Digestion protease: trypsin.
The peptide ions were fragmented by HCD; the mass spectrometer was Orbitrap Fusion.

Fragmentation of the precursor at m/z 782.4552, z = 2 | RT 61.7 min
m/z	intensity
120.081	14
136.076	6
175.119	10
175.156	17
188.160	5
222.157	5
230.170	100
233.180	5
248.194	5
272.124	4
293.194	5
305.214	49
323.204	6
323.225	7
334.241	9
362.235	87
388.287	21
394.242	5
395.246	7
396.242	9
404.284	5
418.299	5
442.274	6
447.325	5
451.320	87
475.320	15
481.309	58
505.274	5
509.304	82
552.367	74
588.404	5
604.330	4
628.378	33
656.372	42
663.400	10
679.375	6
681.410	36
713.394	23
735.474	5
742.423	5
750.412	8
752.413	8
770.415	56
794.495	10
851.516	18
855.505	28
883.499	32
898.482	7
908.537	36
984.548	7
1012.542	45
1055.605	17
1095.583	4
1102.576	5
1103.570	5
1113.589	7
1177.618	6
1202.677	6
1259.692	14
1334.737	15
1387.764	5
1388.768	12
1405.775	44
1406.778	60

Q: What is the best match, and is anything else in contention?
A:
1. (+304.21)-GFFGGLETK(+304.21) | firm

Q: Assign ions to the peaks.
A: 451.32 is y1 | 552.37 is y2 | 681.41 is y3 | 794.50 is y4 | 851.52 is y5 | 908.54 is y6 | 1055.61 is y7 | 1202.68 is y8 | 362.24 is b1 | 509.30 is b2 | 656.37 is b3 | 713.39 is b4 | 770.42 is b5 | 883.50 is b6 | 1012.54 is b7 | 1113.59 is b8 | 663.40 is y3-H2O | 1095.58 is b8-H2O | 334.24 is a1 | 481.31 is a2 | 628.38 is a3 | 742.42 is a5 | 855.51 is a6 | 984.55 is a7 | 120.08 is immonium F | 305.21 is whole tag

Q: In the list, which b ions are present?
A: b1, b2, b3, b4, b5, b6, b7 and b8.

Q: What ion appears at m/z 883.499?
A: The signal at m/z 883.499 corresponds to b6, namely the first 6 residues (GFFGGL), charge 1+.